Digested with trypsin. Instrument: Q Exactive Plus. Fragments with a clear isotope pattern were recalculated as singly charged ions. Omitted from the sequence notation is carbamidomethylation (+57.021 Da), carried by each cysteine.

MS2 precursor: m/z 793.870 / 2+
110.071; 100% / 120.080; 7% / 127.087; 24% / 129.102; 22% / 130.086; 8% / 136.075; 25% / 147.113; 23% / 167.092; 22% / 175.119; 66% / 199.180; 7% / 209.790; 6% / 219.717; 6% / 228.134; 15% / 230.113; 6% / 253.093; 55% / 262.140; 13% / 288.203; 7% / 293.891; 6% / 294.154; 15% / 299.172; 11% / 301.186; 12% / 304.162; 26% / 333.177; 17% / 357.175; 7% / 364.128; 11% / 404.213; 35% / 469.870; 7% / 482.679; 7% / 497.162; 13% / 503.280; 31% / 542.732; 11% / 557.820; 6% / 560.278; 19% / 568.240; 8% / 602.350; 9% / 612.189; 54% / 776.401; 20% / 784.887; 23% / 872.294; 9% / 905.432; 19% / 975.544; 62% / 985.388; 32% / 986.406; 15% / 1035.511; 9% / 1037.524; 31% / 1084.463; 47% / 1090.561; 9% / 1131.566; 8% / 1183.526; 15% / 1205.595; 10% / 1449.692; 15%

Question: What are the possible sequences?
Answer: HDEDDPYLVVAADK 0.99

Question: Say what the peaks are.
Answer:
| m/z | ion |
|---|---|
| 110.071 | H immonium |
| 975.544 | y9 |
| 253.093 | b2 |
| 612.189 | b5 |
| 1084.463 | b9 |
| 404.213 | y4 |
| 985.388 | b8 |
| 503.280 | y5 |
| 136.075 | Y immonium |
| 147.113 | y1 |
| 129.102 | y1-H2O |
| 333.177 | y3 |
| 1183.526 | b10 |
| 262.140 | y2 |
| 497.162 | b4 |
| 542.732 | b9++ |
| 364.128 | b3-H2O |
| 1205.595 | y11 |
| 602.350 | y6 |
| 130.086 | y1-NH3 |
| 357.175 | VAAD internal |

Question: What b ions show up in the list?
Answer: b2, b4, b5, b8, b9 and b10.